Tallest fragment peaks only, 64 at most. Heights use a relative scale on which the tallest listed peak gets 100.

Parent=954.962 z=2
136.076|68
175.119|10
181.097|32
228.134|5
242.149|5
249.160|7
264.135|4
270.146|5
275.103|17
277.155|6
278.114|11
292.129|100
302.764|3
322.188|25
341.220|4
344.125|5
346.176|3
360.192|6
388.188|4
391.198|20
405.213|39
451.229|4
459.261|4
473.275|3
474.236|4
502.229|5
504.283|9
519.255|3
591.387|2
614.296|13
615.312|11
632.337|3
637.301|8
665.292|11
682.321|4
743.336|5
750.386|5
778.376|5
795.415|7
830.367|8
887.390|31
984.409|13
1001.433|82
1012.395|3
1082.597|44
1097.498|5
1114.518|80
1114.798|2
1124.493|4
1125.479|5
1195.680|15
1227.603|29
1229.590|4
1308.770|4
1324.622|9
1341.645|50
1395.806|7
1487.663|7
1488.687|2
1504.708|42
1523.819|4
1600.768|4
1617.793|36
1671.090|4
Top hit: YQLYNLINGSEYEFR
Confidence: 99%
Formula: C88H125N21O27
Ions assigned: 292.13 [b2]; 1001.43 [y8]; 1114.52 [y9]; 136.08 [Imm-Y]; 1341.65 [y11]; 1504.71 [y12]; 405.21 [b3]; 1617.79 [y13]; 887.39 [y7]; 1227.60 [y10]; 322.19 [y2]; 391.20 [internal-LYN]; 275.10 [b2-NH3]; 614.30 [y4]; 984.41 [y8-NH3]; 278.11 [internal-YN]; 665.29 [b5-NH3]; 175.12 [y1]; 1324.62 [y11-NH3]; 504.28 [internal-LYNL]; 830.37 [y6]; 249.16 [internal-LY-CO]; 277.16 [internal-LY]; 1097.50 [y9-NH3]; 743.34 [y5]; 228.13 [internal-NL]; 242.15 [internal-QL]; 778.38 [b6-NH3]; 682.32 [b5]; 388.19 [b3-NH3]; 341.22 [internal-NLI]; 451.23 [y3]; 1600.77 [y13-NH3]; 264.14 [a2]; 519.26 [internal-QLYN]

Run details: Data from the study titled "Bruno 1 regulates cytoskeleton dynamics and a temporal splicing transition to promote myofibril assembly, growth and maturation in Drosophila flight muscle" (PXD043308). The sample was sourced from Drosophila melanogaster. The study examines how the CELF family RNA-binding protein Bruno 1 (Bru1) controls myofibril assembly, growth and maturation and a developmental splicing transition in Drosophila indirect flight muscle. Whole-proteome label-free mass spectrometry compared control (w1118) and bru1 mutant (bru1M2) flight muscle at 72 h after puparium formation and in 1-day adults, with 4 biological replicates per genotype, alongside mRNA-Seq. Experimental condition: material: flight muscle. The proteins underwent trypsin digestion. Which instrument and fragmentation? Q Exactive HF and HCD.